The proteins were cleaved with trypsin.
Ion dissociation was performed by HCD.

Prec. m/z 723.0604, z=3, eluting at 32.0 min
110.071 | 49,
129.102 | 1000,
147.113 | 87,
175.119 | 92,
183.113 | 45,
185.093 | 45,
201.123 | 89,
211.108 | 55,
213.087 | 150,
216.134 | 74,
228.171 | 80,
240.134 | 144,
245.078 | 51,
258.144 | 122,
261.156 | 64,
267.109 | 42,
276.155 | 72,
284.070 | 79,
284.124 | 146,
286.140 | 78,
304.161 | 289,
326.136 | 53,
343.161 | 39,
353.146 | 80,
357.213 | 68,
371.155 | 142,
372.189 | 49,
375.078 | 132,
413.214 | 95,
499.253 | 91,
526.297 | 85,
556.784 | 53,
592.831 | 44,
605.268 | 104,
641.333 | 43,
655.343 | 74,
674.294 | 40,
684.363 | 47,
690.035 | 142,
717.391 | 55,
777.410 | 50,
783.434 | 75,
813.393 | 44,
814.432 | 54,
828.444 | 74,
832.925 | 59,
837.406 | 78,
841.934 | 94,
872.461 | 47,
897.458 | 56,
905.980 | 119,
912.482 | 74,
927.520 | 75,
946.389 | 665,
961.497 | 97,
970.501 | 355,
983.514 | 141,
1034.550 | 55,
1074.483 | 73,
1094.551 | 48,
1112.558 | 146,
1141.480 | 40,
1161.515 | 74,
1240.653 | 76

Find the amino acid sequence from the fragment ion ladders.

The neutral mass is 2166.159 Da for the 3+ precursor at m/z 723.0604.

The y series goes from the C-terminus, and its starting value is water plus a proton (19.018):
y1 147.113: +128.095 = K
y2 276.155: +129.042 = E
y3 413.214: +137.059 = H
y4 526.297: +113.083 = L/I
y5 655.343: +129.046 = E
y6 783.434: +128.091 = K
y7 912.482: +129.048 = E
y8 983.514: +71.032 = A
y9 1112.558: +129.044 = E
y10 1240.653: +128.095 = K
Interval from the last y ion to the full peptide (MH+): 926.51 = an unresolved gap

From a start of one proton (1.007), the b ions read from the N-terminal end:
b2 228.171: +227.164 = a gap consistent with K + V
b3 357.213: +129.042 = E
b? 814.432: +457.219 = an unresolved gap
b? 927.520: +113.088 = L/I

These steps get as far as (227.164 Da)E(457.219 Da)LKEAEKELHEK, leaving the gaps open. L stands for leucine or isoleucine, which have the same mass.

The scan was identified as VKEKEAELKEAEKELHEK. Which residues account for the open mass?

- VK: calculated 227.163, observed 227.164
- KEAE: calculated 457.217, observed 457.219
Its calculated mass is 2166.153 Da, and the precursor gives 2166.159.

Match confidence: 99%
Ions assigned: y1 +K 147.113; y2 +E 276.155; y3 +H 413.214; y4 +L 526.297; y5 +E 655.343; y6 +K 783.434; y7 +E 912.482; y8 +A 983.514; y9 +E 1112.558; y9^2+ 556.784; y10 +K 1240.653; y13^2+ +AEL 777.410; y14^2+ +E 841.934; y15^2+ +K 905.980; y16^2+ +E 970.501; y17^2+ +K 1034.550; y17^3+ 690.035; b2 +VK 228.171; b3 +E 357.213; b7 814.432; b8 +L 927.520; b10^2+ +KE 592.831; y1-H2O 129.102; y2-H2O 258.144; y9-H2O 1094.551; y14-H2O^2+ 832.925; y16-H2O^2+ 961.497; immonium H 110.071